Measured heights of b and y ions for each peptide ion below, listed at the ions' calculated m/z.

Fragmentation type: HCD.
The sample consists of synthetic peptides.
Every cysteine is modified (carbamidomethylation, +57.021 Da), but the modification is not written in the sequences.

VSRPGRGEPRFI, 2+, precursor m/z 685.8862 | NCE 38
343.209	231	b(3)
532.324	999	y(4)
546.805	289	b(10)^2+
620.339	174	b(11)^2+
839.448	205	b(8)
1028.564	90	y(9)

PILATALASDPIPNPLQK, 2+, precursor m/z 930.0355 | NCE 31
147.113	116	y(1)
211.144	683	b(2)
275.171	91	y(2)
324.228	456	b(3)
395.265	261	b(4)
485.308	431	y(4)
496.313	192	b(5)
567.350	339	b(6)
680.434	208	b(7)
696.404	999	y(6)
751.471	121	b(8)
838.503	39	b(9)
906.541	670	y(8)
953.530	165	b(10)
1021.568	135	y(9)
1108.600	358	y(10)
1163.667	81	b(12)
1179.637	362	y(11)
1292.721	267	y(12)
1363.758	176	y(13)
1464.806	185	y(14)
1535.843	100	y(15)
1648.927	66	y(16)

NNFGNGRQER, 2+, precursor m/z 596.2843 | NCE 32
175.119	999	y(1)
229.093	817	b(2)
304.162	104	y(2)
323.175	66	y(5)^2+
376.162	173	b(3)
408.707	97	y(7)^2+
432.220	221	y(3)
482.241	235	y(8)^2+
539.263	245	y(9)^2+
645.343	78	y(5)
760.349	117	b(7)
816.407	96	y(7)
888.407	66	b(8)
963.476	89	y(8)
1017.450	594	b(9)

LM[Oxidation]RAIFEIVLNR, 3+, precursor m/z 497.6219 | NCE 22
175.119	29	y(1)
251.161	168	y(4)^2+
289.162	159	y(2)
301.178	69	b(5)^2+
307.703	130	y(5)^2+
374.712	186	b(6)^2+
402.246	796	y(3)
439.234	531	b(7)^2+
445.758	64	y(7)^2+
495.776	473	b(8)^2+
501.314	999	y(4)
537.819	35	y(9)^2+
545.310	139	b(9)^2+
601.349	212	b(5)
614.398	523	y(5)
615.870	31	y(10)^2+
658.873	24	b(11)^2+
689.387	63	y(11)^2+
743.441	239	y(6)
877.460	554	b(7)
890.509	83	y(7)
990.544	222	b(8)

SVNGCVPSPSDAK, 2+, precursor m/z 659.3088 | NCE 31
147.113	29	y(1)
187.108	128	b(2)
218.150	34	y(2)
301.151	40	b(3)
333.177	12	y(3)
351.177	6	y(7)^2+
358.172	45	b(4)
420.209	6	y(4)
509.237	13	y(10)^2+
517.262	196	y(5)
518.203	17	b(5)
566.259	6	y(11)^2+
604.294	55	y(6)
617.271	17	b(6)
701.346	999	y(7)
800.415	176	y(8)
960.445	65	y(9)
1017.467	144	y(10)
1131.510	130	y(11)

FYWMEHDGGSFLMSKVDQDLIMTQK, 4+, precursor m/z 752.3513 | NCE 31
147.113	231	y(1)
275.171	137	y(2)
311.139	442	b(2)
376.219	320	y(3)
488.760	45	y(8)^2+
497.218	91	b(3)
507.260	438	y(4)
605.735	58	b(10)^2+
620.344	276	y(5)
659.855	121	y(11)^2+
703.371	233	y(12)^2+
733.428	117	y(6)
750.701	219	y(20)^3+
768.892	421	y(13)^2+
793.716	109	y(21)^3+
825.434	230	y(14)^2+
837.396	234	y(22)^3+
848.455	116	y(7)
898.968	97	y(15)^2+
899.422	999	y(23)^3+
953.777	192	y(24)^3+
954.097	301	b(24)^3+
976.513	120	y(8)
1057.019	151	y(19)^2+
1091.540	235	y(9)
1125.548	108	y(20)^2+
1137.485	85	b(19)^2+
1190.609	255	y(10)
1210.462	85	b(10)
1405.736	64	y(12)

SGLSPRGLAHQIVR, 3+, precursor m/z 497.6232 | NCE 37
145.061	136	b(2)
175.119	563	y(1)
258.145	119	b(3)
258.169	8	y(4)^2+
274.187	134	y(2)
326.698	231	y(5)^2+
345.177	29	b(4)
362.217	25	y(6)^2+
387.271	391	y(3)
447.269	18	y(8)^2+
488.770	47	b(10)^2+
515.330	793	y(4)
525.320	47	y(9)^2+
552.799	64	b(11)^2+
573.846	463	y(10)^2+
598.331	25	b(6)
609.341	143	b(12)^2+
617.362	999	y(11)^2+
652.389	211	y(5)
655.352	44	b(7)
673.904	381	y(12)^2+
702.415	546	y(13)^2+
723.426	117	y(6)
768.436	94	b(8)
836.510	25	y(7)
839.473	463	b(9)
893.532	156	y(8)
976.532	74	b(10)

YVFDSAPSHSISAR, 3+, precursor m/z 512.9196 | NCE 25
175.119	7	y(1)
246.156	2	y(2)
263.139	182	b(2)
333.188	12	y(3)
335.685	10	y(6)^2+
379.201	4	y(7)^2+
410.207	8	b(3)
427.728	140	y(8)^2+
446.272	8	y(4)
463.246	48	y(9)^2+
506.762	162	y(10)^2+
525.234	5	b(4)
533.304	31	y(5)
564.276	165	y(11)^2+
612.266	1	b(5)
637.810	999	y(12)^2+
670.363	11	y(6)
683.304	2	b(6)
687.344	69	y(13)^2+
757.395	12	y(7)
854.448	117	y(8)
925.485	6	y(9)
1012.517	9	y(10)
1127.544	3	y(11)

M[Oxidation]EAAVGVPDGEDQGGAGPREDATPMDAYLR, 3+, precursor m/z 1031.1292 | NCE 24
175.119	19	y(1)
277.085	195	b(2)
348.122	296	b(3)
419.159	432	b(4)
518.228	279	b(5)
522.303	107	y(4)
575.249	271	b(6)
674.318	397	b(7)
768.371	15	y(6)
796.380	18	y(14)^2+
865.424	22	y(7)
888.920	14	y(17)^2+
952.950	91	y(18)^2+
1010.463	112	y(19)^2+
1037.508	47	y(9)
1103.495	100	y(21)^2+
1161.009	17	y(22)^2+
1209.535	999	y(23)^2+
1259.069	52	y(24)^2+
1287.580	404	y(25)^2+
1337.114	122	y(26)^2+
1372.633	61	y(27)^2+
1408.151	18	y(28)^2+

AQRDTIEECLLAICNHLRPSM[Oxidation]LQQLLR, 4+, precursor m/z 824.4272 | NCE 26
175.119	140	y(1)
200.103	38	b(2)
288.203	22	y(2)
356.204	29	b(3)
407.706	69	b(7)^2+
471.231	30	b(4)
472.228	136	b(8)^2+
503.289	45	y(12)^3+
541.303	28	y(13)^3+
552.243	430	b(9)^2+
572.279	69	b(5)
594.647	116	y(14)^3+
608.785	435	b(10)^2+
629.358	162	y(10)^2+
632.342	200	y(15)^3+
656.021	244	y(16)^3+
665.327	234	b(11)^2+
685.363	185	b(6)
685.900	146	y(11)^2+
693.715	271	y(17)^3+
700.846	218	b(12)^2+
731.410	117	y(18)^3+
732.033	107	b(18)^3+
754.430	128	y(12)^2+
757.388	95	b(13)^2+
784.754	71	y(19)^3+
811.451	286	y(13)^2+
814.405	201	b(7)
837.403	34	b(14)^2+
891.467	629	y(14)^2+
943.448	228	b(8)
948.009	718	y(15)^2+
980.502	44	y(24)^3+
983.527	999	y(16)^2+
1040.069	560	y(17)^2+
1096.611	143	y(18)^2+
1103.479	197	b(9)
1176.627	94	y(19)^2+
1216.563	239	b(10)
1329.647	64	b(11)
1400.684	101	b(12)

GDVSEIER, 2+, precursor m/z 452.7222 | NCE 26
173.056	89	b(2)
175.119	59	y(1)
272.124	74	b(3)
304.162	53	y(2)
317.164	11	y(5)^2+
359.156	30	b(4)
366.698	68	y(6)^2+
417.246	161	y(3)
488.199	7	b(5)
546.288	272	y(4)
633.320	999	y(5)
732.389	170	y(6)

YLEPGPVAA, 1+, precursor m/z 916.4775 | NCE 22
277.155	6	b(2)
357.213	36	y(4)
406.197	7	b(3)
414.235	7	y(5)
503.250	7	b(4)
511.287	999	y(6)
560.271	16	b(5)
640.330	90	y(7)
657.324	4	b(6)
756.393	88	b(7)
827.430	118	b(8)

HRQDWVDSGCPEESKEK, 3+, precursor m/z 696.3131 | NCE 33
147.113	90	y(1)
269.130	253	b(4)^2+
276.155	67	y(2)
294.167	66	b(2)
362.170	343	b(5)^2+
404.250	58	y(3)
411.704	232	b(6)^2+
422.226	16	b(3)
423.714	418	y(7)^2+
469.217	570	b(7)^2+
491.282	160	y(4)
503.729	124	y(8)^2+
512.733	169	b(8)^2+
532.240	161	y(9)^2+
537.253	391	b(4)
541.244	202	b(9)^2+
575.756	188	y(10)^2+
620.325	139	y(5)
621.259	205	b(10)^2+
633.269	40	y(11)^2+
723.332	243	b(5)
734.307	26	b(12)^2+
749.368	115	y(6)
775.843	18	y(13)^2+
798.828	48	b(13)^2+
822.401	166	b(6)
842.344	25	b(14)^2+
846.420	999	y(7)
906.392	37	b(15)^2+
937.427	221	b(7)
970.913	30	b(16)^2+
975.437	17	y(16)^2+
1006.451	137	y(8)
1024.459	22	b(8)
1063.472	167	y(9)
1081.481	170	b(9)
1150.505	239	y(10)
1241.512	96	b(10)
1265.531	206	y(11)